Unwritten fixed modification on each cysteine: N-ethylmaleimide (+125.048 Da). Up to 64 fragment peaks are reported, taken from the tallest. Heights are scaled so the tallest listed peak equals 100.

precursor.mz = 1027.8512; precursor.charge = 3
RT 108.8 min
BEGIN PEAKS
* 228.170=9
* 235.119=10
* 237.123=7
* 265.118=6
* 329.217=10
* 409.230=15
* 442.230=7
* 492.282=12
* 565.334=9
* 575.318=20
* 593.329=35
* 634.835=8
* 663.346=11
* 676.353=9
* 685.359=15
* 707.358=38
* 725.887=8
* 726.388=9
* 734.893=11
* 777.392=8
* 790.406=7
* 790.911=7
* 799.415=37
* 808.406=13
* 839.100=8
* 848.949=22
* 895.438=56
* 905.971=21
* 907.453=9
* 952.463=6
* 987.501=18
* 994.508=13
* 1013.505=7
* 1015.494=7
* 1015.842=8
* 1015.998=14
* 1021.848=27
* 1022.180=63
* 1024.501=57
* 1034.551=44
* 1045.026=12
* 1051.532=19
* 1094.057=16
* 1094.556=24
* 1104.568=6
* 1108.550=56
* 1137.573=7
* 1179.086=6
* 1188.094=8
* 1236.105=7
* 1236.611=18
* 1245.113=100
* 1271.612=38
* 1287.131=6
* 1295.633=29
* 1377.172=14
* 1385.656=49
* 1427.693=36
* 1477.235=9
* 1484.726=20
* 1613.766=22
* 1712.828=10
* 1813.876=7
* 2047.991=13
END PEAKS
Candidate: KVTYTPTSGVPHTVEVNYGGVSTPNSPHR (prob. 0.99)
Modifications: none | Calculated mass: 3080.5316 Da | Mass error: +0.1 ppm | Source protein: Filamin-A (cher, Q9VEN1) | Position in protein: 703-731 | Species: Drosophila melanogaster | Precursor neutral mass: 3080.532 Da
Labelled peaks: 228.170 b2 | 235.119 int PH | 237.123 int TY-CO | 265.118 int TY | 329.217 b3 | 409.230 y3 | 442.230 int VEVN | 492.282 b4 | 565.334 a5 | 575.318 b5-H2O | 593.329 b5 | 634.835 b12^2 | 663.346 int PHTVEV | 676.353 b13-H2O^2 | 685.359 b13^2 | 707.358 y6 | 725.887 b14-H2O^2 | 726.388 b14-H2O^2 13C | 734.893 b14^2 | 799.415 b15^2 | 808.406 y7 | 848.949 b16^2 | 895.438 y8 | 905.971 b17^2 | 907.453 y17^2 | 987.501 b18^2 | 994.508 y9 | 1015.494 y19-H2O^2 | 1015.998 y19-H2O^2 13C | 1021.848 prec-H2O^3 | 1022.180 prec-NH3^3 | 1024.501 y19^2 | 1034.551 b10 | 1051.532 y10 | 1094.057 b21^2 | 1094.556 b21^2 13C | 1108.550 y11 | 1137.573 b22^2 | 1179.086 b23-H2O^2 | 1188.094 b23^2 | 1236.105 y24-H2O^2 | 1236.611 y24-H2O^2 13C | 1245.113 y24^2 | 1271.612 y12 | 1287.131 y25-NH3^2 | 1295.633 y25^2 | 1377.172 y26^2 | 1385.656 y13 | 1427.693 y27^2 | 1477.235 y28^2 | 1484.726 y14 | 1613.766 y15 | 1712.828 y16 | 1813.876 y17 | 2047.991 y19

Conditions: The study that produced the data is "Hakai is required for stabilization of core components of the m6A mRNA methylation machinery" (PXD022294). Species of origin: Drosophila melanogaster. The sample: strain: S2R+; material: cells; genotype: control knockdown (lacZ dsRNA). The digesting enzyme was trypsin. The fragmentation method was HCD, and the measurements were made on Q Exactive Plus.